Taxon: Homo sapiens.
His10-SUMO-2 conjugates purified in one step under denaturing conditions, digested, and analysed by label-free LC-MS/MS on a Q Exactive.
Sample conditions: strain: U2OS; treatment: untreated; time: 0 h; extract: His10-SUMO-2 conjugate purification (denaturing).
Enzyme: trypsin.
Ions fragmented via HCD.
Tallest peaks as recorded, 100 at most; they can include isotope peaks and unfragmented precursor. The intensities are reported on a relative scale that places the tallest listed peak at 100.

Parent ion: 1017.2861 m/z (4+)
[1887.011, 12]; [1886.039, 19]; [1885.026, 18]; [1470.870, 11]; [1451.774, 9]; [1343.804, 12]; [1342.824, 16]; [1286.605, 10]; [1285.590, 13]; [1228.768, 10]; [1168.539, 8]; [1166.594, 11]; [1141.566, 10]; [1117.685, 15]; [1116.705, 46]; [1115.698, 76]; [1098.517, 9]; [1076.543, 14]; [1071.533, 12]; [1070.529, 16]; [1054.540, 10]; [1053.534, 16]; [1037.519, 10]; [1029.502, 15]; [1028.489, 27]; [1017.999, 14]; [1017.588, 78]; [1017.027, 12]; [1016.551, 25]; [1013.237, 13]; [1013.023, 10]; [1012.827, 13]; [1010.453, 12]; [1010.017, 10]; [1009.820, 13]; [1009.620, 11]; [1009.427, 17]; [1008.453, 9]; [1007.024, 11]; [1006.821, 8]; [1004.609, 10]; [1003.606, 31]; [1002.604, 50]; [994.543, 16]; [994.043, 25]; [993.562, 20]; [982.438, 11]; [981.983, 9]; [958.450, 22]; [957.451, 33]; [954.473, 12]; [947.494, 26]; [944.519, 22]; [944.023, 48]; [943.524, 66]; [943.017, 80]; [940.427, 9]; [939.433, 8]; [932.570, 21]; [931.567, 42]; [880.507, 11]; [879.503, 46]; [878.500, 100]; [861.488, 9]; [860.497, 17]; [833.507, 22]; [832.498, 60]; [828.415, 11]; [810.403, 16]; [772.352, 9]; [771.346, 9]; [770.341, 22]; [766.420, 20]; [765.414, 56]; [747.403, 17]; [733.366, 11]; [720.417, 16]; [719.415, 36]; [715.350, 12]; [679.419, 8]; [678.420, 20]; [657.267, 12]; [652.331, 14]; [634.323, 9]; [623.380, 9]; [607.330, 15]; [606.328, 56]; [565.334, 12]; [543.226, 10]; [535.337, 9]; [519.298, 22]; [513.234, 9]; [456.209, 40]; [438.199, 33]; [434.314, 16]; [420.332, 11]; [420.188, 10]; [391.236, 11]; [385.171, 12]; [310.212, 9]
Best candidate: EAPSAPVILPSAEQTTLEASSTPADMQNILAVLLSQLMK via the M+1 peak (90%)
Modifications: none; Theoretical neutral mass: 4064.1061 Da; Cleavages seen: 17 of 38; Protein match: Cyclin-dependent kinase 12 (CDK12, Q9NYV4); Observed mass: 4065.115 Da (M+1 peak)
Peak identities: 878.50 = b9 | 943.02 = y17++ | 1115.70 = y10 | 943.52 = y17++ 13C | 832.50 = y7 | 606.33 = y5 | 765.41 = b8 | 1002.60 = y9 | 944.02 = y17++ 13C2 | 1116.71 = y10 13C | 879.50 = b9 13C | 931.57 = y8 | 456.21 = b5 | 719.42 = y6 | 438.20 = b5-H2O | 1003.61 = y9 13C | 519.30 = y4 | 833.51 = y7 13C | 944.52 = y17++ 13C3 | 932.57 = y8 13C | 766.42 = b8 13C | 1886.04 = y17 13C | 1885.03 = y17 | 860.50 = b9-H2O | 747.40 = b8-H2O | 1342.82 = y12 | 720.42 = y6 13C | 607.33 = y5 13C | 652.33 = b7 | 385.17 = b4 | 565.33 = internal PSAPVI | 657.27 = internal PADMQN | 1470.87 = y13 | 391.24 = y3 | 880.51 = b9 13C2 | 1228.77 = y11 | 543.23 = internal PADMQ | 1004.61 = y9 13C2 | 513.23 = internal PSAEQ | 634.32 = b7-H2O | 310.21 = internal PVI